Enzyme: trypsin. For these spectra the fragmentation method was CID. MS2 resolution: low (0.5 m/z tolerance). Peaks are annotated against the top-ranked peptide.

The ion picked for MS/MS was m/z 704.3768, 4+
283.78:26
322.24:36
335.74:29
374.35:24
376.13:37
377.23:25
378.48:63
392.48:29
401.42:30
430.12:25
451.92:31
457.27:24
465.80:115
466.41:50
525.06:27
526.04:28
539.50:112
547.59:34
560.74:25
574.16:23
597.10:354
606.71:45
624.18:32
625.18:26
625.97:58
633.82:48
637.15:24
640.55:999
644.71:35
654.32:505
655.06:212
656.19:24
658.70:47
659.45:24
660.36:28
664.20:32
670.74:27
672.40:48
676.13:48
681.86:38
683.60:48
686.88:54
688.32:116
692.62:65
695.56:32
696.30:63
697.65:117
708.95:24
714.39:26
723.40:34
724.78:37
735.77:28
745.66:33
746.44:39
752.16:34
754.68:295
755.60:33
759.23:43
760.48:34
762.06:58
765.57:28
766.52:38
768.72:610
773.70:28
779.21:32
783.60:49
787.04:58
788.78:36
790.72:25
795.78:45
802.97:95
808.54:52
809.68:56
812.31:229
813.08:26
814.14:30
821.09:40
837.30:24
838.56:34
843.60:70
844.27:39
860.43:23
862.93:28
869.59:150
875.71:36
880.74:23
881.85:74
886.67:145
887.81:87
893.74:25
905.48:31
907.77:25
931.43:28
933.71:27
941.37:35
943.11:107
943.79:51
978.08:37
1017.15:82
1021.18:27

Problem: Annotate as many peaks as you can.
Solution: 322.24 = y2 +FR | 640.55 = y9^2 | 697.65 = y10^2 +D | 754.68 = y11^2 +L | 869.59 = y13^2 +DD | 943.11 = y14^2 +F | 783.60 = b6 | 654.32 = b10^2 | 768.72 = b12^2 +LD | 465.80 = b7^2 or y10^3 | 539.50 = b8^2 or b3-NH3 | 597.10 = b9^2 or y8^2 | 802.97 = b13-H2O^2 or y12-H2O^2 | 812.31 = y12^2 or b13^2

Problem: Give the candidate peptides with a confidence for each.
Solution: (tmt)-RGIGGIFFDDLDSPSK(tmt)EEAFR - 99%

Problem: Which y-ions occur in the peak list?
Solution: y2, y9, y10, y11, y13 and y14.